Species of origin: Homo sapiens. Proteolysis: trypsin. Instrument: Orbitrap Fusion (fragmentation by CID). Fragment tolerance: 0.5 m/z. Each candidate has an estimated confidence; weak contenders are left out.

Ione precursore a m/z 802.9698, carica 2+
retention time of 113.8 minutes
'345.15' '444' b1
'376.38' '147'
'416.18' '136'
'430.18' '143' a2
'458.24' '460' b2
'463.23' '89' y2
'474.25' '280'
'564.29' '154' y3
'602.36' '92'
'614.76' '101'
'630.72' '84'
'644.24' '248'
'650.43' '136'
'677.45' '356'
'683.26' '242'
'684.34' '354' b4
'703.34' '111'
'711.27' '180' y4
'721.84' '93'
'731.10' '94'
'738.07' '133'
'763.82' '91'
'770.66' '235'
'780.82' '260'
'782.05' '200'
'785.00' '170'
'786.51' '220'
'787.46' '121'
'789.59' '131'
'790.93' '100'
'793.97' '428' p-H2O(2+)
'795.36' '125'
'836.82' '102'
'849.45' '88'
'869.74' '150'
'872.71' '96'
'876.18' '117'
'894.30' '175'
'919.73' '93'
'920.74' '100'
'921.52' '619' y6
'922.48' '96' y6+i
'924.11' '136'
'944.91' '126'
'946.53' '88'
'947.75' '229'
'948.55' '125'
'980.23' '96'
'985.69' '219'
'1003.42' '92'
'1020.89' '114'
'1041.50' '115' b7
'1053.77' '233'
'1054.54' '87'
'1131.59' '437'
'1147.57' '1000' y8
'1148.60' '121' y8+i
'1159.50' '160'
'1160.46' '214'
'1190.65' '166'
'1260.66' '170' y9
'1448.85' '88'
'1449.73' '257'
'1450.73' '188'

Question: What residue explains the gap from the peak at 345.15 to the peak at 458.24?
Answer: The peaks are 113.09 apart, matching leucine or isoleucine (L/I) with residue mass 113.08.

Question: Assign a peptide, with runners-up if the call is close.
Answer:
#1 [TMT6plex]-DLPEPIFTSK[TMT6plex] (confidence 0.99)

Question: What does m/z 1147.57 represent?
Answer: m/z 1147.57 is y8: the last 8 residues (PEPIFTSK), charge 1+.

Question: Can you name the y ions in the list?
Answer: y2, y3, y4, y6, y8 and y9.

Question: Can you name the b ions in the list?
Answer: b1, b2, b4 and b7.